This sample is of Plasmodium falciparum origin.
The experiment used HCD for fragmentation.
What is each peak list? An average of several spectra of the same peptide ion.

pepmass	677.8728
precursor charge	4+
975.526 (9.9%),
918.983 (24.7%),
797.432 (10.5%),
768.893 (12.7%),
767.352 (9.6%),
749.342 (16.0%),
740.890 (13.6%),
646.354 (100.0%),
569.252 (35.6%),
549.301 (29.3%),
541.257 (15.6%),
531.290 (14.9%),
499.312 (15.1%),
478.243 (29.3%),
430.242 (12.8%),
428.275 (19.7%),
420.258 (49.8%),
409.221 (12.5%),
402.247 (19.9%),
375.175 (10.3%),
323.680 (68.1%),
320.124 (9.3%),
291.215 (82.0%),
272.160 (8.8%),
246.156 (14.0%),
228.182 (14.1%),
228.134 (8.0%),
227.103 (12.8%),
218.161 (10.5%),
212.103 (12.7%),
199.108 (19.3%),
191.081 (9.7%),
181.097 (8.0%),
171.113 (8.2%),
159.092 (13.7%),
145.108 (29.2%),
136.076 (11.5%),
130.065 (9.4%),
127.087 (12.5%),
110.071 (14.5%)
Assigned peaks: 291.215 -> y1 +K[iTRAQ4plex] | 420.258 -> y2 +E | 549.301 -> y3 +E | 646.354 -> y4 +P | 323.680 -> y4^2 | 246.156 -> b1 +[iTRAQ4plex]-T | 409.221 -> b2 +Y | 569.252 -> b3 +C[Carbamidomethyl] | 767.352 -> b5 +PT | 740.890 -> b10^2 | 797.432 -> b11^2 +L | 918.983 -> b13^2 +WG | 975.526 -> b14^2 +L | 402.247 -> y2-H2O | 531.290 -> y3-H2O | 749.342 -> b5-H2O | 218.161 -> a1 | 541.257 -> a3 | 171.113 -> int GL | 181.097 -> int PT-H2O | 199.108 -> int PT | 227.103 -> int PE | 228.134 -> int IN | 136.076 -> imm Y | 159.092 -> imm W | 145.108 -> tag ion
Suggested sequence: [iTRAQ4plex]-TYC[Carbamidomethyl]PTINVDK[iTRAQ4plex]LWGLLPEEK[iTRAQ4plex]
Confidence: very strong, 99%
Next best: none
Elemental formula: C116[13C]9H198N27[15N]3O34S
Theoretical neutral mass: 2707.4620 Da
Matched intensity: 77%